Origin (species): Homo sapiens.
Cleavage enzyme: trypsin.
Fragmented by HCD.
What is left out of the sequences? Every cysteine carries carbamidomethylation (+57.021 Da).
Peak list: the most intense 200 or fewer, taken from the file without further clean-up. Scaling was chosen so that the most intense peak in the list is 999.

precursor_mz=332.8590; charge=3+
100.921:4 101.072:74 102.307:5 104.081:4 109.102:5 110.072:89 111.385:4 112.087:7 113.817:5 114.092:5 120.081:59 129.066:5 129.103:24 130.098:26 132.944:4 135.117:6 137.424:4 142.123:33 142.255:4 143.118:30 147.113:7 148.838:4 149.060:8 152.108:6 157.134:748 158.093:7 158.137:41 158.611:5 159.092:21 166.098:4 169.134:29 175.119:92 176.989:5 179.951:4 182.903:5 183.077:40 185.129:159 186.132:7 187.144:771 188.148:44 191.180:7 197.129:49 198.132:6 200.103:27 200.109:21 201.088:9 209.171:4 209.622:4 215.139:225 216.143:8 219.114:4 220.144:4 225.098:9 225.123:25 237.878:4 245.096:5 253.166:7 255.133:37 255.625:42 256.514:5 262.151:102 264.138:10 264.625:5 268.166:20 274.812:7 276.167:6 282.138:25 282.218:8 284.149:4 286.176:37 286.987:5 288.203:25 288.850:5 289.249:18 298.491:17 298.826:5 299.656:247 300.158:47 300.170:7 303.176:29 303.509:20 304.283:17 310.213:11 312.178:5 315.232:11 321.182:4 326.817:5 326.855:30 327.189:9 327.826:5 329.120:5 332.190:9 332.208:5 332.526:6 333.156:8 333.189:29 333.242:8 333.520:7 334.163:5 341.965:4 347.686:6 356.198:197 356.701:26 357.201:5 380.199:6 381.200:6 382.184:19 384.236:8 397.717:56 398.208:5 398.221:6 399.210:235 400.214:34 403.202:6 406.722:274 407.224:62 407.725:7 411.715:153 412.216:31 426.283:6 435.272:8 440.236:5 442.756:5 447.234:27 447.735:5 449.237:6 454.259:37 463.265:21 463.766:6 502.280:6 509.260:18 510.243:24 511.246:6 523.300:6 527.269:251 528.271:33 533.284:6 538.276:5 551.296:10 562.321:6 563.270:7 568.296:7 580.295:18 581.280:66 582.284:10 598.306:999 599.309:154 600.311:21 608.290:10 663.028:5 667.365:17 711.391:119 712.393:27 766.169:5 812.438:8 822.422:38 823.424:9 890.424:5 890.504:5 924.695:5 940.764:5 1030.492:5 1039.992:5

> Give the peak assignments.
175.119 y1 +R | 262.151 y2 +S | 399.210 y3 +H | 200.109 y3^2 | 527.269 y4 +Q | 264.138 y4^2 | 598.306 y5 +A | 299.656 y5^2 | 711.391 y6 +L | 356.198 y6^2 | 812.438 y7 +T | 406.722 y7^2 | 463.265 y8^2 +L | 185.129 b2 +AL | 286.176 b3 +T | 158.093 y1-NH3 | 381.200 y3-H2O | 382.184 y3-NH3 | 509.260 y4-H2O | 510.243 y4-NH3 | 255.133 y4-H2O^2 | 255.625 y4-NH3^2 | 580.295 y5-H2O | 581.280 y5-NH3 | 347.686 y6-NH3^2 | 397.717 y7-H2O^2 | 398.208 y7-NH3^2 | 454.259 y8-H2O^2 | 268.166 b3-H2O | 157.134 a2 | 326.855 precursor-H2O^3 | 187.144 int. LT-CO | 197.129 int. LT-H2O | 200.103 int. AQ | 215.139 int. LT | 225.098 int. HS | 101.072 immonium Q | 110.072 immonium H | 112.087 immonium R-NH3 | 158.137 a2 isotope | 186.132 b2 isotope | 188.148 int. LT-CO isotope | 198.132 int. LT-H2O isotope | 216.143 int. LT isotope | 300.158 y5^2 isotope | 327.189 precursor-H2O^3 isotope | 356.701 y6^2 isotope | 357.201 y6^2 2nd isotope | 398.221 y7-H2O^2 isotope | 400.214 y3 isotope | 407.224 y7^2 isotope | 407.725 y7^2 2nd isotope | 463.766 y8^2 isotope | 511.246 y4-NH3 isotope | 528.271 y4 isotope | 582.284 y5-NH3 isotope | 599.309 y5 isotope | 600.311 y5 2nd isotope | 712.393 y6 isotope

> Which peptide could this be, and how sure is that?
* ALTLAQHSR [0.99]